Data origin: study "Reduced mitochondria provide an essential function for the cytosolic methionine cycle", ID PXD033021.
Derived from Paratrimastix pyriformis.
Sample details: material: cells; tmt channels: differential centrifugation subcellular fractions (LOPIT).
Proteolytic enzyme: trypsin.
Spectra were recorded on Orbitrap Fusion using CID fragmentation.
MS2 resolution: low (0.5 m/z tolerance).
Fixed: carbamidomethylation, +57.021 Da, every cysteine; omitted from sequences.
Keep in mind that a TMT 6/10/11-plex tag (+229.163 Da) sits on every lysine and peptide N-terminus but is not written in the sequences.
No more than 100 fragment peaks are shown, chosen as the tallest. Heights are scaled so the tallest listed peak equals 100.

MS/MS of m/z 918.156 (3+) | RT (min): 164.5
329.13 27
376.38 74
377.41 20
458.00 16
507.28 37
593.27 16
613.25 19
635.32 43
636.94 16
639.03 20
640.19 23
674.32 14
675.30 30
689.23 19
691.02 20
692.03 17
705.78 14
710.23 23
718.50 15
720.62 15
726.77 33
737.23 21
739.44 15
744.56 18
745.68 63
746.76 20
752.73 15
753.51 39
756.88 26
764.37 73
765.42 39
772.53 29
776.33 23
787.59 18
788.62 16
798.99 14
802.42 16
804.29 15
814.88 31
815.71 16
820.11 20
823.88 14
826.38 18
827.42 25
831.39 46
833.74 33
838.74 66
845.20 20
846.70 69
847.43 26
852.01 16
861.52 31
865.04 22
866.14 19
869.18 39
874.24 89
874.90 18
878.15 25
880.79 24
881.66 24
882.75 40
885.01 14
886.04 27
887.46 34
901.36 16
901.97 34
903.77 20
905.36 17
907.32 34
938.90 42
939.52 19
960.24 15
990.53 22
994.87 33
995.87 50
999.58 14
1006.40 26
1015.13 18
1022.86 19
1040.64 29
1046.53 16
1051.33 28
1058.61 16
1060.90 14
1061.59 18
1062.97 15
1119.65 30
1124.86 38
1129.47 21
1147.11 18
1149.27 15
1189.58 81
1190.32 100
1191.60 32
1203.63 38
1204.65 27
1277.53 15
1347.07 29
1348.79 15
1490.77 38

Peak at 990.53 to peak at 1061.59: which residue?
A difference of 71.06 is observed; it matches alanine (A), residue mass 71.04.

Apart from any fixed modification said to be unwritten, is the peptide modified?
The answer is no.

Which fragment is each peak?
376.38 y1, 507.28 y2, 635.32 y3, 764.37 y4, 990.53 y6, 1061.59 y7, 869.18 y13++, 887.46 b6, 1129.47 b8, 846.70 b13++, 938.90 b15++, 994.87 b16++, 1189.58 b19++, 674.32 b4 or b10++, 377.41 y1 M+1, 765.42 y4 M+1

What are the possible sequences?
EVTDVNELFASQEALLEQMK (0.99)

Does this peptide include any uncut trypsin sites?
The peptide contains none.

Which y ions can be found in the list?
y1, y2, y3, y4, y6, y7 and y13.

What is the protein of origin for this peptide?
Uncharacterized protein (PAPYR_306, A0ABQ8UX58), residues 628 to 647.